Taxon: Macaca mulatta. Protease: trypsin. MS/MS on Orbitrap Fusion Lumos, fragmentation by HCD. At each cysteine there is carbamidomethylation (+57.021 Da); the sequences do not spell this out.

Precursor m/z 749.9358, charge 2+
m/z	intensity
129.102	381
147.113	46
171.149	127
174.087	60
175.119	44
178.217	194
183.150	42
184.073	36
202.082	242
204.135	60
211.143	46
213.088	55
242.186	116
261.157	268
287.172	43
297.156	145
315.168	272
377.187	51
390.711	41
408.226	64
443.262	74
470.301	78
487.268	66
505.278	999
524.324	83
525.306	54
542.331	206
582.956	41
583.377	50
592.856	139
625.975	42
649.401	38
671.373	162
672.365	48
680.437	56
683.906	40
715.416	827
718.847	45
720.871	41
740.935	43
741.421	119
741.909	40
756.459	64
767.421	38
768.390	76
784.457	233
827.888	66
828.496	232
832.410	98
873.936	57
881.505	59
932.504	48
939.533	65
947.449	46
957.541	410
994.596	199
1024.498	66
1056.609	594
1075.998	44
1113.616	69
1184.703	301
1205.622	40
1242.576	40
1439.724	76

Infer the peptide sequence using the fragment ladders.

From precursor m/z 749.9358 and charge 2+, the neutral mass comes to 1497.857 Da.

Start at 19.018 (water plus a proton) and follow the y series from the C-terminus:
y1 147.113: +128.095 = K
y2 204.135: +57.022 = G
y3 261.157: +57.022 = G
y4 408.226: +147.069 = F
y5 505.278: +97.052 = P
y7 715.416: +210.138 = a gap, perhaps L/I + P
y8 828.496: +113.080 = L/I
y9 957.541: +129.045 = E
y10 1056.609: +99.068 = V
y11 1184.703: +128.094 = K
How far from the last y ion to MH+? 314.16 = a gap, perhaps K + W

Here is the b series, read from the N-terminus and starting from a proton (1.007):
b2 202.082: +201.075 = a gap, perhaps N + S
b3 315.168: +113.086 = L/I
b4 443.262: +128.094 = K
b5 542.331: +99.069 = V
b6 671.373: +129.042 = E
b7 784.457: +113.084 = L/I
b8 881.505: +97.048 = P
b9 994.596: +113.091 = L/I

From these steps alone: (201.075 Da)LKVELPLPFGGK. Each L may be isoleucine.

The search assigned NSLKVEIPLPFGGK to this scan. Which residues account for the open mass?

Gap 201.075 -> NS (201.075)
Peptide mass: 1497.856 Da (calculated).

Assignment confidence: 99%
Fragment annotation: y1 (147.113) | y2 (204.135) | y3 (261.157) | y4 (408.226) | y5 (505.278) | y7 (715.416) | y8 (828.496) | y9 (957.541) | y10 (1056.609) | y11 (1184.703) | y11^2 (592.856) | y12^2 (649.401) | b2 (202.082) | b3 (315.168) | b4 (443.262) | b5 (542.331) | b6 (671.373) | b7 (784.457) | b8 (881.505) | b9 (994.596) | y1-H2O (129.102) | y9-H2O (939.533) | y13-H2O^2 (683.906) | b2-H2O (184.073) | b3-H2O (297.156) | b5-H2O (524.324) | b5-NH3 (525.306) | a2 (174.087) | a3 (287.172) | a7 (756.459) | precursor-H2O^2 (740.935) | precursor-NH3^2 (741.421) | IP-CO internal (183.150) | IP internal (211.143) | LK internal (242.186) | LKVE internal (470.301)